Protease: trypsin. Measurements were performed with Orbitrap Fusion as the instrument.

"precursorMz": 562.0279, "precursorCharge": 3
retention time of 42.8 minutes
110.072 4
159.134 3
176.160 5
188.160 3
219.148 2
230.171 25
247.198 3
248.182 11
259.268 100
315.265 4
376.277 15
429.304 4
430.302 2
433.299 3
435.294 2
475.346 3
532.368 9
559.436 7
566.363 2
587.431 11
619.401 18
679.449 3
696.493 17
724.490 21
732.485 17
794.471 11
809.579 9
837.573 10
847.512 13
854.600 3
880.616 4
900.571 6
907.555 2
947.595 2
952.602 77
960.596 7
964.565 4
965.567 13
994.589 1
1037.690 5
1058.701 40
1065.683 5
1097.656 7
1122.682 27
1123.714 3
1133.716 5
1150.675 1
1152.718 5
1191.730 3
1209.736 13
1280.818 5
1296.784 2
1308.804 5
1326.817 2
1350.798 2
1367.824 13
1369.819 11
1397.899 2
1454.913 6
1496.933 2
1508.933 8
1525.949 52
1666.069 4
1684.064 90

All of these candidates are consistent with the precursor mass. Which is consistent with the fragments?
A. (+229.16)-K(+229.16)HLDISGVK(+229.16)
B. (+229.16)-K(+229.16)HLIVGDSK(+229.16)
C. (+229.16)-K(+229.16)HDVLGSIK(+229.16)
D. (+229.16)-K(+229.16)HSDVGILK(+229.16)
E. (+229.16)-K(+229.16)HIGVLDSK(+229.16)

A

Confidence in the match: 0.99
Ion assignments: 376.277 is y1 +K(+229.16), 475.346 is y2 +V, 532.368 is y3 +G, 619.401 is y4 +S, 732.485 is y5 +I, 847.512 is y6 +D, 960.596 is y7 +L, 1097.656 is y8 +H, 587.431 is b1 +(+229.16)-K(+229.16), 724.490 is b2 +H, 837.573 is b3 +L, 952.602 is b4 +D, 1065.683 is b5 +I, 1152.718 is b6 +S, 1209.736 is b7 +G, 1308.804 is b8 +V, 1191.730 is b7-H2O, 559.436 is a1, 696.493 is a2, 809.579 is a3, 1037.690 is a5, 1280.818 is a8, 110.072 is immonium H, 230.171 is tag ion